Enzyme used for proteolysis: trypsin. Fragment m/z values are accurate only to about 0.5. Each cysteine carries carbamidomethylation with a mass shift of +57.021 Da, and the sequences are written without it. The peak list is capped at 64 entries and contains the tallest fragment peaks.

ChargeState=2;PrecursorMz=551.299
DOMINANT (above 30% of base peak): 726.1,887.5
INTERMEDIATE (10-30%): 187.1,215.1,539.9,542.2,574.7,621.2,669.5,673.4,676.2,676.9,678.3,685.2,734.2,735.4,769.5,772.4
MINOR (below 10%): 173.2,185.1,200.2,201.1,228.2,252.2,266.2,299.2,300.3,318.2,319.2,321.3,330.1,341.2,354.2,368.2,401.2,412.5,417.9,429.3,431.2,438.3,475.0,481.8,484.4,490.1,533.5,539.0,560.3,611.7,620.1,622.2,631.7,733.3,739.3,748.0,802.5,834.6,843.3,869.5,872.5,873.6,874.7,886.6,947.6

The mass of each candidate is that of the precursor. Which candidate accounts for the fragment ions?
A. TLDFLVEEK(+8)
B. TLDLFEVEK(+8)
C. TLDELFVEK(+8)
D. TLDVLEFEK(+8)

The answer is TLDVLEFEK(+8), option D. Match counts for b and y ions: 5 for A, 5 for B, 5 for C and 10 for D.

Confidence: high, 99%
Ion assignments:
431.2 y3
560.3 y4
673.4 y5
772.4 y6
887.5 y7
215.1 b2
330.1 b3
429.3 b4
947.6 b8
187.1 a2